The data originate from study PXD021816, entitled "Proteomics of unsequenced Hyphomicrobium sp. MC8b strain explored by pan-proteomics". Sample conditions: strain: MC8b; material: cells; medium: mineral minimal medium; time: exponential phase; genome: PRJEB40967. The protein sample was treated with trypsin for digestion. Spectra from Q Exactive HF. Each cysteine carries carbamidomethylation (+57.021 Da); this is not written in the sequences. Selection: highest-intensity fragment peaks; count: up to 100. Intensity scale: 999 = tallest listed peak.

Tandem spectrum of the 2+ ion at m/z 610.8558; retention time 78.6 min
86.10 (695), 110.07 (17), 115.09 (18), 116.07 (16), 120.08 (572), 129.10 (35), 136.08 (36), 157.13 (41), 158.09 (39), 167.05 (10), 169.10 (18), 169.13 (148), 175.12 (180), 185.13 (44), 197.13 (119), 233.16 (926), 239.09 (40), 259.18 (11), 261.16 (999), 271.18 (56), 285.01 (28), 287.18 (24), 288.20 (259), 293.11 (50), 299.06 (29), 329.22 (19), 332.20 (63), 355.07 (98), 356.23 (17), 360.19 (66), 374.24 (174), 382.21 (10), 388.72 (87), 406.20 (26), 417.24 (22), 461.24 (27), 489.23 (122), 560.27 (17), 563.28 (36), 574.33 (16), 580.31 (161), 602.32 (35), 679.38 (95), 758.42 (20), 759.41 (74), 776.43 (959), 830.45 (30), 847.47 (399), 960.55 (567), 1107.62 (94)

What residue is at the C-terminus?
Arginine [R].

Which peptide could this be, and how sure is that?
{"IFLAPVYELR": "confident, 99%"}

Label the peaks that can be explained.
mz,ion
175.12,y1
288.20,y2
417.24,y3
580.31,y4
679.38,y5
776.43,y6
388.72,y6^2
847.47,y7
960.55,y8
1107.62,y9
261.16,b2
374.24,b3
158.09,y1-17
271.18,y2-17
563.28,y4-17
758.42,y6-18
759.41,y6-17
356.23,b3-18
233.16,a2
157.13,internal-LA-28
169.10,internal-AP
169.13,internal-PV-28
185.13,internal-LA
197.13,internal-PV
293.11,internal-YE
332.20,internal-FLA
360.19,internal-PVY
406.20,internal-YEL
489.23,internal-PVYE
602.32,internal-PVYEL
86.10,imm(L/I)
120.08,imm(F)
136.08,imm(Y)